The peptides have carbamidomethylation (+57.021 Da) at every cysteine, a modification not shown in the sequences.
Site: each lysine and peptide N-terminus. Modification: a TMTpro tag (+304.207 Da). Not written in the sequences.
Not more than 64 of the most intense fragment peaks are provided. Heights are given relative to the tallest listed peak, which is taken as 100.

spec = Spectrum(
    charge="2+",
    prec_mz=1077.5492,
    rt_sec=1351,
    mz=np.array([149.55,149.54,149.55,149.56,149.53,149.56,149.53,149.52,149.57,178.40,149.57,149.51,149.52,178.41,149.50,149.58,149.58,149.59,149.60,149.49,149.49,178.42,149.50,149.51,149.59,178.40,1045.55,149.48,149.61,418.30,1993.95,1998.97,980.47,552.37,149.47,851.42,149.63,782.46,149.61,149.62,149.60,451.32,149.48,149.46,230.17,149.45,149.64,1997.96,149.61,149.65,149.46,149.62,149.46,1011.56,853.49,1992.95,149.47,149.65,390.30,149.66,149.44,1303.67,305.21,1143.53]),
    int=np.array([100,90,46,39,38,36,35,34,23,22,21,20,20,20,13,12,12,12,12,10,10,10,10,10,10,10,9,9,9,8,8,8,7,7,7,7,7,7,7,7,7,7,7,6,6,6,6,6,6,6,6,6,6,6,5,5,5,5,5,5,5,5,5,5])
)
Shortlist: {"LCGTDEYGTATETK": "90%"}
Modifications: only the fixed ones
Calculated mass: 2153.0807 Da
Explained intensity: 8%
Bonds covered: 8 of 13
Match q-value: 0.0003
From protein: Methionine--tRNA ligase, cytoplasmic (MARS1, P56192)
Organism: Homo sapiens
Measured neutral mass: 2153.084 Da
Cleavage: one end was not made by the enzyme
Stretches of unproven order: C2-D5, G8-T9, T11-E12
Assignments: 418.30 -> b1, 980.47 -> b6, 552.37 -> y2, 851.42 -> b5, 782.46 -> y4, 451.32 -> y1, 1011.56 -> y7, 853.49 -> y5, 390.30 -> a1, 1303.67 -> y9, 305.21 -> cleaved tag, 1143.53 -> b7

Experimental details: The material is from Homo sapiens. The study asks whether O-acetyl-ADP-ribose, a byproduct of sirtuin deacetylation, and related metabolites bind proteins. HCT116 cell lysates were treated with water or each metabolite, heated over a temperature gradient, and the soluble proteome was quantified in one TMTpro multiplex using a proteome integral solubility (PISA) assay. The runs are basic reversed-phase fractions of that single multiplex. Conditions of this sample: strain: HCT116; material: cell lysate; extract: soluble fraction after 48-58 °C heat gradient; multiplexed treatments: water control, O-acetyl-ADP-ribose, ADP-ribose, nicotinamide, NAD, AMP (1 mM each). The digestion used trypsin. The fragmentation method was HCD, and the measurements were made on Orbitrap Fusion Lumos.